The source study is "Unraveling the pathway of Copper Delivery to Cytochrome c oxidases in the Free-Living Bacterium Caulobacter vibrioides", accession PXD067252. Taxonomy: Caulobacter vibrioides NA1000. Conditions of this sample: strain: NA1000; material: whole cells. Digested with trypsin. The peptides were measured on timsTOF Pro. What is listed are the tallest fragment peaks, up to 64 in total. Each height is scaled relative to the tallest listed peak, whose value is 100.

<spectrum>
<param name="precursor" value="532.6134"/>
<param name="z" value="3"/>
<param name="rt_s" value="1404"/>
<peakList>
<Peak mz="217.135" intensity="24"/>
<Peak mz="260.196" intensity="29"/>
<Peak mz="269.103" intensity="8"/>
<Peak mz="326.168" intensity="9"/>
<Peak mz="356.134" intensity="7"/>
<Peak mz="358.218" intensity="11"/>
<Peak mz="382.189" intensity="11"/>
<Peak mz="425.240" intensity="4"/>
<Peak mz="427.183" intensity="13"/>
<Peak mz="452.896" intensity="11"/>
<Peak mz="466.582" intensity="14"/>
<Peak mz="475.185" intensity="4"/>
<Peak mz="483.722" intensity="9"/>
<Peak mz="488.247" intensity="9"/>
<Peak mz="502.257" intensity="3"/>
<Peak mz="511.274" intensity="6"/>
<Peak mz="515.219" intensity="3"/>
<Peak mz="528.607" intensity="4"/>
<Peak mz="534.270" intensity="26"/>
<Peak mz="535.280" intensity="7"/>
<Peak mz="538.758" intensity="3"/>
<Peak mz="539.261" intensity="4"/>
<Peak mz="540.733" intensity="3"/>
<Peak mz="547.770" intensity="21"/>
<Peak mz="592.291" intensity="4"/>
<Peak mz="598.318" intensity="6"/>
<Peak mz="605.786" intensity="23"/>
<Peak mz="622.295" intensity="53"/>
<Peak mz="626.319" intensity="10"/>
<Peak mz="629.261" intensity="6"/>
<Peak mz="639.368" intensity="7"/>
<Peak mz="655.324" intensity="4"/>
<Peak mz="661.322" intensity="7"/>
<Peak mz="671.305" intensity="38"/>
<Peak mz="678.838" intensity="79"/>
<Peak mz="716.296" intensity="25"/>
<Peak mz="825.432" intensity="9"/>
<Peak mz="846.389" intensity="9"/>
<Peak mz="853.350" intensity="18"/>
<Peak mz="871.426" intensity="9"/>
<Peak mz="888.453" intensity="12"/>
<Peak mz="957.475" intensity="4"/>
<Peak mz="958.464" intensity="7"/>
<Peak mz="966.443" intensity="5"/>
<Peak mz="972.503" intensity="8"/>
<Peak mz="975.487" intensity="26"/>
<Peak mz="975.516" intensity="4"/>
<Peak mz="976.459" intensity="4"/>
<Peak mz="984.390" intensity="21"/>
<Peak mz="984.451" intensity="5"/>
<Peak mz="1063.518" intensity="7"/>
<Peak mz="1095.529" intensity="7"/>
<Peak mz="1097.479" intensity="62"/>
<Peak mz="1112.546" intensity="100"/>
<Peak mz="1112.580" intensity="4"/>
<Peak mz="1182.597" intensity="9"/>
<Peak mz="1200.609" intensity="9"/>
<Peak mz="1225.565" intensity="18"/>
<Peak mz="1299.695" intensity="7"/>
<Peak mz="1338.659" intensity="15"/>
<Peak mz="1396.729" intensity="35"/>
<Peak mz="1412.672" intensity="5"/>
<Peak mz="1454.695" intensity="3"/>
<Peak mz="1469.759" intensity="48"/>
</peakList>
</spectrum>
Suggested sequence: AQPVEVFADKGAHAR (confidence 90%)
Molecular formula: C70H110N22O21
Precursor error: -2.0 ppm
Explained intensity: 11%
Protein: Glutathione synthetase (gshB, Q9ABS9)
Position in protein: 55-69
Protein's organism: Caulobacter vibrioides
Measured neutral mass: 1594.818 Da
Stretches of unproven order: A1-Q2, E5-V6, A8-D9, G11-R15
Ions assigned:
y5 511.27
y6 639.37
y8 825.43
y9 972.50
y11 1200.61
y12 1299.70
y13 1396.73
b9 957.48
y11-H2O 1182.60
y11-NH3++ 592.29
b12-H2O++ 598.32